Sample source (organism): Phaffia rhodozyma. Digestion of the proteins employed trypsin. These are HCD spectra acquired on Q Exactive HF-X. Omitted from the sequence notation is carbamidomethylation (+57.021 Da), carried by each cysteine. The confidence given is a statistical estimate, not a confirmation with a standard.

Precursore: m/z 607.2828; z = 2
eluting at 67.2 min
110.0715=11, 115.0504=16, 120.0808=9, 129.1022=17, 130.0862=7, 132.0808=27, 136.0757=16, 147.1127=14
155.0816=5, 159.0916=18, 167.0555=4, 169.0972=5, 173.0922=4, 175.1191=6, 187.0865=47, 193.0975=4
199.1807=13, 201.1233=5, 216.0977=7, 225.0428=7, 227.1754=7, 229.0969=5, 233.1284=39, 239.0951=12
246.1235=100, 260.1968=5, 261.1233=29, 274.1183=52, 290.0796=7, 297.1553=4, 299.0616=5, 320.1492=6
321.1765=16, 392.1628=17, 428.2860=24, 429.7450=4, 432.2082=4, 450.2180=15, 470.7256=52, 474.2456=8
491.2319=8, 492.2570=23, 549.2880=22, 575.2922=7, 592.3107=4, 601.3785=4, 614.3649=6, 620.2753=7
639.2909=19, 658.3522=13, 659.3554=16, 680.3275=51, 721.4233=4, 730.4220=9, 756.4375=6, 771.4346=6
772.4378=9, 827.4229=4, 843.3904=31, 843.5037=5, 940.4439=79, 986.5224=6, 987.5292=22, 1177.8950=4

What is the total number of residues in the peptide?
10 amino acid residues.

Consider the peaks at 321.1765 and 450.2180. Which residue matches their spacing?
For a gap of 129.0415, the match is glutamate (E), with residue mass 129.0426.

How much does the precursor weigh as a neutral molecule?
It comes to 1212.551 Da, via (m/z − 1.00728) × 2.

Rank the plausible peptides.
SWPYMVESSK
Confidence: high, 99%
Alternative assignments: n/a

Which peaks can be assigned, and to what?
y1-H2O 129.1022, y1-NH3 130.0862, immonium Y 136.0757, y1 147.1127, immonium W 159.0916, internal PY-CO 233.1284, a2 246.1235, internal PY 261.1233, b2 274.1183, y3 321.1765, internal PYM 392.1628, y4-H2O 432.2082, y4 450.2180, y8^2 470.7256, internal PYMV 491.2319, y5 549.2880, internal PYMVE 620.2753, y6 680.3275, y7 843.3904, y8 940.4439
Probably co-isolated: HGPSLM(+15.99)PGGSEAAWPAIK (3+, m/z 607.97): y2 260.1968, y4 428.2860, b5 492.2570, y5 614.3649, b6 639.2909, y7 756.4375